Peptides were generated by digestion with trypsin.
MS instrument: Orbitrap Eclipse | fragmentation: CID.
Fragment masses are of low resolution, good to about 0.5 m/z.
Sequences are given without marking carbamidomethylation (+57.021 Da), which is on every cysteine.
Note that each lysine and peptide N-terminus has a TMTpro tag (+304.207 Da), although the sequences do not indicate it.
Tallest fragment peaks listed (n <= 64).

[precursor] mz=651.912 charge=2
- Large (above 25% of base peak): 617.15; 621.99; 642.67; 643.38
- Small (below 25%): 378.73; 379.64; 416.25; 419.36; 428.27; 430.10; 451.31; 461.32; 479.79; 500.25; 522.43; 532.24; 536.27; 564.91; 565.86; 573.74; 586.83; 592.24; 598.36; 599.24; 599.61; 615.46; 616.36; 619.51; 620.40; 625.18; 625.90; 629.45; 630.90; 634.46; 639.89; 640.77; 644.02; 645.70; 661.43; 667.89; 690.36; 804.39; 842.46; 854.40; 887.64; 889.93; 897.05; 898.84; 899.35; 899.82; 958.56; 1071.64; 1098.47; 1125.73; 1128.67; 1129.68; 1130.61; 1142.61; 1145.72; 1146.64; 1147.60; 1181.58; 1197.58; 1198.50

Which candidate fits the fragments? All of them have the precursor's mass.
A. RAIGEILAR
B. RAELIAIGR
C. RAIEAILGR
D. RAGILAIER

Candidate B: RAELIAIGR. A count of matched b and y ions gives 7 for A, 13 for B, 10 for C and 6 for D.

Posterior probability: 98%
Ions assigned: 416.25 is y4 | 461.32 is b1 | 661.43 is b3 | 842.46 is y8 | 887.64 is b5 | 958.56 is b6 | 1071.64 is b7 | 1128.67 is b8 | 1129.68 is b8 isotope